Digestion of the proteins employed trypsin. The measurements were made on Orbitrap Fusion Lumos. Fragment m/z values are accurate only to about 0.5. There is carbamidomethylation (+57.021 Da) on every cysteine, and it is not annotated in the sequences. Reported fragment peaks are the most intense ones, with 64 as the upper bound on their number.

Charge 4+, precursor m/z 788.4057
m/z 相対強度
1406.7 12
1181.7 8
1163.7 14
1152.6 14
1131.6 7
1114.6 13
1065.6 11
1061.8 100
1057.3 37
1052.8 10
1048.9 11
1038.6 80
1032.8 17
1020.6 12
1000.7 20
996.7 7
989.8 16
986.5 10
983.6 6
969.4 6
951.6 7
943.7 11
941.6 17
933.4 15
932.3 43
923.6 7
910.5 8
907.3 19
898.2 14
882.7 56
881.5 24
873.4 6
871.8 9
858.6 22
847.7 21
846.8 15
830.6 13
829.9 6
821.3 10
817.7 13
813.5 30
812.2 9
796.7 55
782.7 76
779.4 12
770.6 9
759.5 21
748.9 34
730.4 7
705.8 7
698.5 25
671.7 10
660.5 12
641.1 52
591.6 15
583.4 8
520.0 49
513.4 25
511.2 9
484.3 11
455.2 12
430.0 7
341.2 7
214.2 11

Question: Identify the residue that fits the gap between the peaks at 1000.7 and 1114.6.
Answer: The residue mass of asparagine (N) is 114.0, which matches the gap of 113.9.

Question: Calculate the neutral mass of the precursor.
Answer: 3149.594 Da, from (m/z − 1.00728) × 4.

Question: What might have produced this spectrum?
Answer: RTGTPFVVAANKVDTTPGWNPQDGQPIQR, probability 0.99

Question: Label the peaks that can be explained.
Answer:
b8++	430.0
y4	513.4
y9++ or b15+++	520.0
b6	660.5
b13++	671.7
y6	698.5
b7	759.5
b15-H2O++	770.6
b15++	779.4
y7	813.5
b16-H2O++	821.3
b16++	829.9
b8	858.6
b18-H2O++	898.2
b18++	907.3
y8-H2O	923.6
y8	941.6
b10-NH3	983.6
b10	1000.7
y9-H2O	1020.6
y9	1038.6
b20++	1057.3
b11	1114.6
y10	1152.6

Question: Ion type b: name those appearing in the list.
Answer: b6, b7, b8, b10, b11, b13, b15, b16, b18 and b20.

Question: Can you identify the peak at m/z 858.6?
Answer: m/z 858.6: b8, the first 8 residues (RTGTPFVV), charge 1+.